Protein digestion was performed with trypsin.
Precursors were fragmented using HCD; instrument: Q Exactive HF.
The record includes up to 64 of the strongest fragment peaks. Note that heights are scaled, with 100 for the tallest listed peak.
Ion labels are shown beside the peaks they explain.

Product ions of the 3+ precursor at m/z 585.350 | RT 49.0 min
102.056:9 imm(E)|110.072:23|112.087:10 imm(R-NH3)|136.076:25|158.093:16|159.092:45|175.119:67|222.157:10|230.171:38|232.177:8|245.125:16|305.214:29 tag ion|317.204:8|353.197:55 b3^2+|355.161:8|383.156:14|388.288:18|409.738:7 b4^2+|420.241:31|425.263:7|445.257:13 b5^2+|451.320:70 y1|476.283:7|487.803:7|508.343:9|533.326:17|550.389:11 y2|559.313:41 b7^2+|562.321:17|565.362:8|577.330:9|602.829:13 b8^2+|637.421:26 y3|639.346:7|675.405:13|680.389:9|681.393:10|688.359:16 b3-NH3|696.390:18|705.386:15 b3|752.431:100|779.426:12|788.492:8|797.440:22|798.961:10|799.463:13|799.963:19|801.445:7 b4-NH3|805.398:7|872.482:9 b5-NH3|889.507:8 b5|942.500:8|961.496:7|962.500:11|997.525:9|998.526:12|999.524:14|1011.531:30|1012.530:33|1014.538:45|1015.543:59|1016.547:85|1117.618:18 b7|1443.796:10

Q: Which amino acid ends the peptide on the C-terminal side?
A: Lysine, symbol K.

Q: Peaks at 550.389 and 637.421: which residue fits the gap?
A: The peaks are 87.032 apart, matching serine (S) with residue mass 87.032.

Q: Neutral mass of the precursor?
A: It comes to 1753.028 Da, via (m/z − 1.00728) × 3.

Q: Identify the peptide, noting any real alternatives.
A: (+304.21)-REDLALDSVK(+304.21) [0.99]
Likely co-fragmented peptide: (+304.21)-DIYTLSR (2+), giving 175.119: y1, 476.283: y4, 533.326: b2, 639.346: y5, 696.390: b3, 752.431: y6, 797.440: b4